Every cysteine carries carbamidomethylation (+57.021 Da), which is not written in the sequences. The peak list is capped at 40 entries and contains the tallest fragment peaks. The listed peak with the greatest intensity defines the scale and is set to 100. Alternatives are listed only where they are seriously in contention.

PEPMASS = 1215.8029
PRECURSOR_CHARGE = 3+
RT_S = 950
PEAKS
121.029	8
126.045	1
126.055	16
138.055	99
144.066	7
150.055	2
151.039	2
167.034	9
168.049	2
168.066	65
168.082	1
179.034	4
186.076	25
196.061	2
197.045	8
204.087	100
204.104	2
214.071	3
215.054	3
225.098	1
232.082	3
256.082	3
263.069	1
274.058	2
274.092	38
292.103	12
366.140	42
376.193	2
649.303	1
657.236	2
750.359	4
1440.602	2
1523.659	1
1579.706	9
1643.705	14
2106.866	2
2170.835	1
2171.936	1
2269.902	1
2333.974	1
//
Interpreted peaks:
* 204.087 = HexNAc
* 138.055 = HexNAc fragment
* 168.066 = HexNAc-2H2O
* 366.140 = HexHexNAc
* 274.092 = NeuAc-H2O
* 186.076 = HexNAc-H2O
* 1643.705 = Y1
* 292.103 = NeuAc
* 144.066 = HexNAc fragment
* 750.359 = y6
* 1440.602 = Y0
* 657.236 = HexHexNAcNeuAc
* 376.193 = y3
* 263.069 = b2
* 649.303 = y5
Leading candidate: M(+15.99)DGASN(+2204.77)VTCINSR
Reliability: 90%
Theoretical neutral mass: 3644.3858 Da
Share of listed intensity explained: 82%
Backbone bonds with an ion: 4 of 12
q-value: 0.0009
From protein: Complement factor H (CFH, P08603)
Position in protein: 1024-1036
Taxon: Homo sapiens
Precursor neutral mass: 3644.387 Da
Order not fixed by the main ion series: M1-D2, G3-V7, C9-I10, N11-R13

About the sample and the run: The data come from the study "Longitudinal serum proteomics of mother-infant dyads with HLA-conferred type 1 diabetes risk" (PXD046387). Taxonomy: Homo sapiens. Sample conditions: material: serum; clinical group: HLA-conferred type 1 diabetes risk; time: time of delivery. The peptides come from proteins digested with trypsin. MS2 spectra: HCD, acquired on Q Exactive HF.